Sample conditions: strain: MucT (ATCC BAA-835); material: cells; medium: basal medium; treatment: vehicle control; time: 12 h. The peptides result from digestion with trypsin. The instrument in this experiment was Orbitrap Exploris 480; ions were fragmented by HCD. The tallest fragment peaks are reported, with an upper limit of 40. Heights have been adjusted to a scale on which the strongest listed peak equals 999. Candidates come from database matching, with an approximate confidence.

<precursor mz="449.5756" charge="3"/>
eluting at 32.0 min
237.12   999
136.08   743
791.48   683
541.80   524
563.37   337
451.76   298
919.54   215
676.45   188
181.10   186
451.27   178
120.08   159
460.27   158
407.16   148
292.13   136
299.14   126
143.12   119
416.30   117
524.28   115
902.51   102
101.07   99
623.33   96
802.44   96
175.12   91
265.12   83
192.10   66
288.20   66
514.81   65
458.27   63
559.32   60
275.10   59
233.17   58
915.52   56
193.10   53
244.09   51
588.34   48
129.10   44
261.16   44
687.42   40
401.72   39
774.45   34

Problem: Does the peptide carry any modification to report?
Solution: No, none.

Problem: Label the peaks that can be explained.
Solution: 101.07 Imm-Q, 120.08 Imm-F, 136.08 Imm-Y, 175.12 y1, 233.17 internal-IF-CO, 237.12 a2, 244.09 internal-QD, 261.16 internal-IF, 265.12 b2, 288.20 y2, 292.13 internal-YQ, 407.16 internal-YQD, 416.30 y3, 451.27 y7-H2O(2+), 451.76 y7-NH3(2+), 460.27 y7(2+), 541.80 y8(2+), 563.37 y4, 623.33 y9(2+), 676.45 y5, 774.45 y6-NH3, 791.48 y6, 902.51 y7-NH3, 919.54 y7

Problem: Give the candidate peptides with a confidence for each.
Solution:
1. TYYQDIFKLR (99%)
Further peaks fit a co-eluting peptide: GLFLIDKDGIVR [z=3] - 559.32 y5, 687.42 y6, 802.44 y7, 915.52 y8